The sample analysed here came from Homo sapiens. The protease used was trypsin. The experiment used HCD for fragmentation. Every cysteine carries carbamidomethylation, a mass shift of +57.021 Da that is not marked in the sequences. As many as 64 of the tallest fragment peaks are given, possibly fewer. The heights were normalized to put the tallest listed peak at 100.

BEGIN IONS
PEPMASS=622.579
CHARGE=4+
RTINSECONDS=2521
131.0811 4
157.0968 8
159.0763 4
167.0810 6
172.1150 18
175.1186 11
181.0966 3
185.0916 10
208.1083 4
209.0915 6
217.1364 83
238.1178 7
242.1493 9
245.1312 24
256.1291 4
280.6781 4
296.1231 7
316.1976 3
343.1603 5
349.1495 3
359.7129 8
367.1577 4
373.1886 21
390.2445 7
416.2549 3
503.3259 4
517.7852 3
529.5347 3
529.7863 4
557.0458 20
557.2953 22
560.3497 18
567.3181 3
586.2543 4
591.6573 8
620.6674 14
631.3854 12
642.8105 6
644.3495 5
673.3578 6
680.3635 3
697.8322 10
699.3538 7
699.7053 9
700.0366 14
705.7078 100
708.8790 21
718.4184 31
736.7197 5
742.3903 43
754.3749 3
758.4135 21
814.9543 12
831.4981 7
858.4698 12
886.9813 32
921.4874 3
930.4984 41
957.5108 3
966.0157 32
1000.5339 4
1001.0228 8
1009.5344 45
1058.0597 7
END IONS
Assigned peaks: SA-CO internal 131.0811 | VG internal 157.0968 | SA internal 159.0763 | PS-H2O internal 167.0810 | y1 175.1186 | PS internal 185.0916 | a2 217.1364 | PSA-H2O internal 238.1178 | IQ internal 242.1493 | b2 245.1312 | PSA internal 256.1291 | y5^2+ 280.6781 | y6^2+ 316.1976 | PSAS internal 343.1603 | y7^2+ 359.7129 | b3 373.1886 | y3 390.2445 | y8^2+ 416.2549 | y4 503.3259 | y21^4+ 529.5347 | y21^4+ isotope 529.7863 | y5 560.3497 | y17^3+ 591.6573 | y18^3+ 620.6674 | y6 631.3854 | y19^3+ 644.3495 | y20^3+ 673.3578 | y12^2+ 680.3635 | y21^3+ 705.7078 | y13^2+ 708.8790 | y7 718.4184 | y14^2+ 758.4135 | y15^2+ 814.9543 | y8 831.4981 | y16^2+ 858.4698 | y17^2+ 886.9813 | y18-H2O^2+ 921.4874 | y18^2+ 930.4984 | y19-NH3^2+ 957.5108 | y19^2+ 966.0157 | y20-H2O^2+ 1000.5339 | y20-NH3^2+ 1001.0228 | y20^2+ 1009.5344 | y21^2+ 1058.0597
Ranked matches:
1. MIQPSASGSLVGRENELSAGLSKR [99%]
Theoretical neutral mass: 2486.2911 Da; Intensity explained: 78%; Cleavages seen: 18 of 23; Protein: Geminin (GMNN, O75496); Position in protein: 28-51; Measured neutral mass: 2486.287 Da